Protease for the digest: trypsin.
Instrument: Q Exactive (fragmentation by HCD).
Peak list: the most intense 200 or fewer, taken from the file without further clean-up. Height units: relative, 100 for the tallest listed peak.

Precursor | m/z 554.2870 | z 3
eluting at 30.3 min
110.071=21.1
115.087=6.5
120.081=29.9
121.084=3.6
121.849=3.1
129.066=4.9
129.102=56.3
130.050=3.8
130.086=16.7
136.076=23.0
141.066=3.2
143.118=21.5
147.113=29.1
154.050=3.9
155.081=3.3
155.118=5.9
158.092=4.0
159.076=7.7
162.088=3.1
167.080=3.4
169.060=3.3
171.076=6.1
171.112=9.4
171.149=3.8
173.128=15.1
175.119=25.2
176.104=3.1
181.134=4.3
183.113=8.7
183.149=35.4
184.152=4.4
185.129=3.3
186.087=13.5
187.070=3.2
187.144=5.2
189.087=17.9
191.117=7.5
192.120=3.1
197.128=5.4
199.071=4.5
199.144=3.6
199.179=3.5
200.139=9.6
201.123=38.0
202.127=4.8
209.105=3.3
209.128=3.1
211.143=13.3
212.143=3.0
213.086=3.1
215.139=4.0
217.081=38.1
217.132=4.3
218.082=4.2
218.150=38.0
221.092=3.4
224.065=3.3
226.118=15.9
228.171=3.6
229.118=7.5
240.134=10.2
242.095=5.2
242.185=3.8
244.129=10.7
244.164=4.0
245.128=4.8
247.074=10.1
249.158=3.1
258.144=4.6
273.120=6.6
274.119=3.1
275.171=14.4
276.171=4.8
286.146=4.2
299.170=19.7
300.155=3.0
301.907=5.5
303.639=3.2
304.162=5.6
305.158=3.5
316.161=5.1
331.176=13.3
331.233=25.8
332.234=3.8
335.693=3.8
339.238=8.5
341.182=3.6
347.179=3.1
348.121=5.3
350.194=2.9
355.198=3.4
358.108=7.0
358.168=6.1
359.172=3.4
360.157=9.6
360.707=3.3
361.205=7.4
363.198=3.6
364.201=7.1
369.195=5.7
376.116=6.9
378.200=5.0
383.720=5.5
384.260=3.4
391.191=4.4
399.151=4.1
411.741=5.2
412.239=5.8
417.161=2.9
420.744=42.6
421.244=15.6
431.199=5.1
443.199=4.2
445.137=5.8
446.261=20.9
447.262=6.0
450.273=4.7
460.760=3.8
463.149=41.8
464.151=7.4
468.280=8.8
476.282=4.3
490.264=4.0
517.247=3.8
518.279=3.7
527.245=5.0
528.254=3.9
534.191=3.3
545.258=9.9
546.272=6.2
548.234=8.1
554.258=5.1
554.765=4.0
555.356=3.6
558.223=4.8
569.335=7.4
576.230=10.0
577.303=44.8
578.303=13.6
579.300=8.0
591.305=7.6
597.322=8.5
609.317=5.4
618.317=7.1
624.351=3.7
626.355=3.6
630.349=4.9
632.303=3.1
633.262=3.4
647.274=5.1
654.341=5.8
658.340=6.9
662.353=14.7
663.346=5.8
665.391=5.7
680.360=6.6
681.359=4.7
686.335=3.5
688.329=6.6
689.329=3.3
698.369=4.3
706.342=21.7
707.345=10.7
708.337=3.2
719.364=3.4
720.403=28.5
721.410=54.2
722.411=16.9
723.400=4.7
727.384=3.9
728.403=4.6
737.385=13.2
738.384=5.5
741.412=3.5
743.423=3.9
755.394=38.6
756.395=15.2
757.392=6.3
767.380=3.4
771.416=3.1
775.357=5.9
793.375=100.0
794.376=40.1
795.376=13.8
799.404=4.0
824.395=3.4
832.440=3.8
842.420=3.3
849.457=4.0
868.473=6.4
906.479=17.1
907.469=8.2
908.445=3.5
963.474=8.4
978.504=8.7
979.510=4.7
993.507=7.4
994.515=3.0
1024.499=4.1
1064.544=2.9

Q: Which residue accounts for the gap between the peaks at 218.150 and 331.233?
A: The residue mass of leucine or isoleucine (L/I) is 113.084, which matches the gap of 113.083.

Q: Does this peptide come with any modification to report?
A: Nope.

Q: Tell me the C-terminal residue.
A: Lysine, written K.

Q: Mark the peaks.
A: y1+ +K (147.113) | y2+ +A (218.150) | y3+ +I (331.233) | y4+ +D (446.261) | y5+ +M (577.303) | y6+ +E (706.342) | y7+ +S (793.375) | y9+ +GI (963.474) | b2+ +PL (211.143) | b3+ +K (339.238) | b4+ +E (468.280) | b5+ +E (597.322) | b6+ +T (698.369) | b7+ +G (755.394) | b7++ (378.200) | b8+ +I (868.473) | y1-H2O+ (129.102) | y1-NH3+ (130.086) | y2-H2O+ (200.139) | y2-NH3+ (201.123) | y6-H2O+ (688.329) | y7-H2O+ (775.357) | b4-H2O+ (450.273) | b6-H2O+ (680.360) | b7-H2O+ (737.385) | b7-H2O++ (369.195) | a2+ (183.149) | int GIS-H2O (240.134) | int GIS (258.144) | int DIA (300.155) | int SEM (348.121) | int EMD-H2O (358.108) | int MDI (360.157) | int EMD (376.116) | int EETG (417.161) | int SEMD (463.149) | a2+ isotope (184.152) | y2-NH3+ isotope (202.127) | y3+ isotope (332.234) | y4+ isotope (447.262) | int SEMD isotope (464.151) | y5+ isotope (578.303) | b6-H2O+ isotope (681.359) | y6-H2O+ isotope (689.329) | y6+ isotope (707.345) | b7-H2O+ isotope (738.384) | b7+ isotope (756.395) | b7+ 2nd isotope (757.392) | y7+ isotope (794.376) | y7+ 2nd isotope (795.376)

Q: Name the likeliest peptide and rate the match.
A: PLKEETGISEMDIAK
How sure: 0.99

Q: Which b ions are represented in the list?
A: b2, b3, b4, b5, b6, b7 and b8.

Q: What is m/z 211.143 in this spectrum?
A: The ion at m/z 211.143 is b2+, corresponding to the first 2 residues (PL), charge 1+.

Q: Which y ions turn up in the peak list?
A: y1, y2, y3, y4, y5, y6, y7 and y9.

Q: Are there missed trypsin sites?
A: 1; cleavage was missed after K3.